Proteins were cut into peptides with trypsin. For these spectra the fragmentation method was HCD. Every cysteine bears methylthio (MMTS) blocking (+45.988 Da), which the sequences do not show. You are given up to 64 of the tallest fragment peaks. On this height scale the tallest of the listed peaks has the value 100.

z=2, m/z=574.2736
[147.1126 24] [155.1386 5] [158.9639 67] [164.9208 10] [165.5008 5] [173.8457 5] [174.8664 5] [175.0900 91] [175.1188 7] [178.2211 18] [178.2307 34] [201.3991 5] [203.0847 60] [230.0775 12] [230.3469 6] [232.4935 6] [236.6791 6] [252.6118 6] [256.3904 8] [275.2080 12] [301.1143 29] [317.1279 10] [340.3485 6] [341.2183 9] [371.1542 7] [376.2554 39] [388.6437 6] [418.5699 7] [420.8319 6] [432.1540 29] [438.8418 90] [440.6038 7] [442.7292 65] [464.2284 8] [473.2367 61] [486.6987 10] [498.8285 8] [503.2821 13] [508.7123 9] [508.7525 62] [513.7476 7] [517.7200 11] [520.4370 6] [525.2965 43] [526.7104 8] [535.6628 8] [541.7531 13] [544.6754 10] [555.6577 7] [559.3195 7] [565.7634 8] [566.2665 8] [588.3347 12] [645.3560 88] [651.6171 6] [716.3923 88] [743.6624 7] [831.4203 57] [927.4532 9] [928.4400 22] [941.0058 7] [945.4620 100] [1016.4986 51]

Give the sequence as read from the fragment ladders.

Precursor: m/z 574.2736; charge: 2+; neutral mass: 1146.533 Da.

From a start of water plus a proton (19.018), the y ions read from the C-terminal end:
y1 147.1126: +128.0948 = K
y2 275.2080: +128.0954 = K
y3 376.2554: +101.0474 = T
y5 588.3347: +212.0793 = a gap, perhaps D + P
y6 645.3560: +57.0213 = G
y7 716.3923: +71.0363 = A
y8 831.4203: +115.0280 = D
y9 945.4620: +114.0417 = N
y10 1016.4986: +71.0366 = A
Subtract the last y ion from the whole peptide (MH+): 131.04 = M

Stepping through the b ions from the N-terminus, beginning from a proton (1.007):
b2 203.0847: +202.0774 = a gap, perhaps A + M, or D + S, or T + T
b3 317.1279: +114.0432 = N
b4 432.1540: +115.0261 = D

That gives MANDAG[gap 212.0793]TKK; these steps do not settle the rest.

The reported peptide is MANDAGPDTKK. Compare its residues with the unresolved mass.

- PD: calculated 212.080, observed 212.0793
Total: 1146.534 Da calculated, 1146.533 Da from the precursor.

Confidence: 99%
Peak identities: 147.1126 -> y1 | 275.2080 -> y2 | 376.2554 -> y3 | 588.3347 -> y5 | 645.3560 -> y6 | 716.3923 -> y7 | 831.4203 -> y8 | 945.4620 -> y9 | 473.2367 -> y9++ | 1016.4986 -> y10 | 508.7525 -> y10++ | 203.0847 -> b2 | 317.1279 -> b3 | 432.1540 -> b4 | 927.4532 -> y9-H2O | 928.4400 -> y9-NH3 | 464.2284 -> y9-H2O++ | 175.0900 -> a2 | 565.7634 -> parent-NH3++ | 230.0775 -> int(ND) | 301.1143 -> int(AND) | 371.1542 -> int(GPDT) | 566.2665 -> parent-NH3++ M+1